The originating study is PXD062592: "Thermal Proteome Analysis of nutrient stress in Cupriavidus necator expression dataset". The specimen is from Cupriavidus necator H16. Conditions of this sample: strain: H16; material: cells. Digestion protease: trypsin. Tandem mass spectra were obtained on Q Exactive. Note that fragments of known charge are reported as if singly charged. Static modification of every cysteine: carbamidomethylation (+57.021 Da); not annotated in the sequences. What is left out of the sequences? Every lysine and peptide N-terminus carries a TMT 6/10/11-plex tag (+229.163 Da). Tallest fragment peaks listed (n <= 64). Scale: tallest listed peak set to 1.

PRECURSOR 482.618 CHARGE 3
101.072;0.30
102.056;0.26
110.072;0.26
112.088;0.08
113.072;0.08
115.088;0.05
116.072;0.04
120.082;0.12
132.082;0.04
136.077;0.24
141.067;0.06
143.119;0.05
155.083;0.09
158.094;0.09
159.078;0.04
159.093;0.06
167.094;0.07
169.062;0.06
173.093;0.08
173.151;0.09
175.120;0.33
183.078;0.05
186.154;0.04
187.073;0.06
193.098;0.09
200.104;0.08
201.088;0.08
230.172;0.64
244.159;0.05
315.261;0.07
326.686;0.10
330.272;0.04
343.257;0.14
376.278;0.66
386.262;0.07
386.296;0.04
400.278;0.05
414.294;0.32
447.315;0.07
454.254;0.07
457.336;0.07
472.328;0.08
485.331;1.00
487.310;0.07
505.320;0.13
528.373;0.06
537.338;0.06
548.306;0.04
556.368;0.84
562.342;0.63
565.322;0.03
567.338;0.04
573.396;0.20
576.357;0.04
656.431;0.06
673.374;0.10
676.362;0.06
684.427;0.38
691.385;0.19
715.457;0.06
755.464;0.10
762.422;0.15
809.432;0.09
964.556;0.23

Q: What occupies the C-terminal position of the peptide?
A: Lysine, symbol K.

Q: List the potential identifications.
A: LAAAQAEGEK
ID confidence: 99%
Other possibilities: none

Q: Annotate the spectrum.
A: 101.072 (imm Q) | 102.056 (imm E) | 159.078 (int EG-CO) | 169.062 (int EG-H2O) | 173.093 (int AE-CO) | 183.078 (int AE-H2O) | 187.073 (int EG) | 200.104 (int AQ) | 201.088 (int AE) | 230.172 (whole tag) | 244.159 (y2-H2O++) | 315.261 (a1+) | 343.257 (b1+) | 376.278 (y1+) | 386.296 (a2+) | 414.294 (b2+) | 457.336 (a3+) | 485.331 (b3+) | 487.310 (y2-H2O+) | 505.320 (y2+) | 528.373 (a4+) | 556.368 (b4+) | 562.342 (y3+) | 656.431 (a5+) | 673.374 (y4-H2O+) | 684.427 (b5+) | 691.385 (y4+) | 755.464 (b6+) | 762.422 (y5+)